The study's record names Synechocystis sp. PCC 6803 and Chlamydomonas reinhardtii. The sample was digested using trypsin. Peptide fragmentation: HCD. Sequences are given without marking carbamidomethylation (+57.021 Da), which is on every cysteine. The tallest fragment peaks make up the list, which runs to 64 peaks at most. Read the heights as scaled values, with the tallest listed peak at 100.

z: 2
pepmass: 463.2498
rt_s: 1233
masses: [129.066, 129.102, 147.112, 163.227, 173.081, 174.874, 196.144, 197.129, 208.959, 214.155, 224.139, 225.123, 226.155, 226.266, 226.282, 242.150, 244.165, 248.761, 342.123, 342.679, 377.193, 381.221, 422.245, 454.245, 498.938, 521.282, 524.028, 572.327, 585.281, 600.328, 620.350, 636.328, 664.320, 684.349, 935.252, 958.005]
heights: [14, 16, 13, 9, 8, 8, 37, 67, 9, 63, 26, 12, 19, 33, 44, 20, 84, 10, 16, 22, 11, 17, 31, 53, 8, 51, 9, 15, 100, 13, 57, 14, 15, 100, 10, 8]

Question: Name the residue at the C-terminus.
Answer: Lysine (K).

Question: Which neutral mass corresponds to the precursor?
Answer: With 1.00728 as the proton mass, (m/z − 1.00728) × 2 = 924.485 Da.

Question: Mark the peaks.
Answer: {"y1 +K": 147.112, "y2 +P": 244.165, "y3 +H": 381.221, "y5 +GM[+15.9949]": 585.281, "y6 +V": 684.349, "y6++": 342.679, "b2 +QL": 242.150, "y1-H2O": 129.102, "y2-H2O": 226.155, "y5-CH4SO": 521.282, "y6-CH4SO": 620.350, "b2-H2O": 224.139, "b2-NH3": 225.123, "b6-H2O": 664.320, "a2": 214.155, "precursor-H2O++": 454.245, "int GM[+15.9949]H": 342.123}

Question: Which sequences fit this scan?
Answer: QLVGM[+15.9949]HPK
Est. probability: 99%